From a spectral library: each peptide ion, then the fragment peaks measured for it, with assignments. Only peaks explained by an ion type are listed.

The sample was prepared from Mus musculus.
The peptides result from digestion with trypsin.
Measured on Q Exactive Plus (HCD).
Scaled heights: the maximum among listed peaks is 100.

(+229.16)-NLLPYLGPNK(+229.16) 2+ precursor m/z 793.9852
136.075 (rel. 12.7) <imm(Y)>
230.169 (rel. 90.4) <tag ion>
233.127 (rel. 7.1) <int PY-CO>
261.122 (rel. 6.9) <int PY>
316.217 (rel. 8.9) <a1>
344.212 (rel. 63.0) <b1>
374.204 (rel. 2.2) <int LPY>
376.274 (rel. 27.0) <y1>
429.301 (rel. 37.2) <a2>
457.296 (rel. 100.0) <b2>
542.384 (rel. 14.4) <a3>
570.380 (rel. 69.9) <b3>
587.370 (rel. 27.6) <y3>
644.391 (rel. 46.4) <y4>
667.427 (rel. 2.9) <b4>
757.475 (rel. 17.4) <y5>
785.471 (rel. 5.1) <prec-NH3++>
802.498 (rel. 3.3) <a5>
830.495 (rel. 8.5) <b5>
920.533 (rel. 7.8) <y6>
943.576 (rel. 6.9) <b6>
1000.568 (rel. 5.0) <y7-NH3>
1017.588 (rel. 56.3) <y7>
1130.667 (rel. 3.8) <y8>
Probability correct: 99%

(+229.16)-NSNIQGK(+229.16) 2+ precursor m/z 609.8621
158.092 (rel. 3.3) <int QG-CO>
186.087 (rel. 3.0) <int QG>
202.082 (rel. 3.8) <int SN>
230.169 (rel. 100.0) <tag ion>
316.217 (rel. 9.7) <a1>
344.212 (rel. 30.3) <b1>
376.274 (rel. 14.8) <y1>
403.249 (rel. 7.2) <a2>
431.244 (rel. 11.5) <b2>
433.296 (rel. 32.7) <y2>
517.293 (rel. 7.6) <a3>
527.277 (rel. 2.4) <b3-H2O>
543.344 (rel. 2.4) <y3-H2O>
544.327 (rel. 5.4) <y3-NH3>
545.286 (rel. 33.8) <b3>
561.354 (rel. 25.3) <y3>
600.856 (rel. 6.9) <prec-H2O++>
601.349 (rel. 27.2) <prec-NH3++>
630.375 (rel. 14.0) <a4>
658.370 (rel. 16.8) <b4>
674.437 (rel. 10.9) <y4>
758.434 (rel. 2.3) <a5>
786.427 (rel. 13.4) <b5>
788.480 (rel. 6.5) <y5>
843.445 (rel. 3.7) <b6>
875.511 (rel. 10.9) <y6>
Probability correct: 99%

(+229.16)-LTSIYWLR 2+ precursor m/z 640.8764
112.087 (rel. 6.3) <imm(R-NH3)>
136.075 (rel. 27.9) <imm(Y)>
157.108 (rel. 3.4) <y1-H2O>
158.092 (rel. 17.8) <y1-NH3>
159.091 (rel. 47.4) <imm(W)>
175.118 (rel. 91.2) <y1>
230.169 (rel. 100.0) <tag ion>
271.175 (rel. 16.3) <y2-NH3>
284.158 (rel. 5.0) <int TSI-H2O>
288.202 (rel. 6.1) <y2>
302.170 (rel. 3.5) <int TSI>
315.258 (rel. 22.6) <a1>
343.253 (rel. 19.0) <b1>
350.148 (rel. 7.1) <int YW>
444.300 (rel. 4.5) <b2>
457.254 (rel. 7.4) <y3-NH3>
513.322 (rel. 4.1) <b3-H2O>
531.332 (rel. 23.2) <b3>
616.422 (rel. 7.8) <a4>
626.408 (rel. 4.8) <b4-H2O>
637.343 (rel. 4.3) <y4>
644.415 (rel. 33.2) <b4>
779.482 (rel. 4.4) <a5>
807.478 (rel. 32.1) <b5>
837.454 (rel. 5.2) <y6>
938.503 (rel. 21.5) <y7>
965.558 (rel. 5.2) <a6>
993.558 (rel. 7.4) <b6>
Probability correct: 99%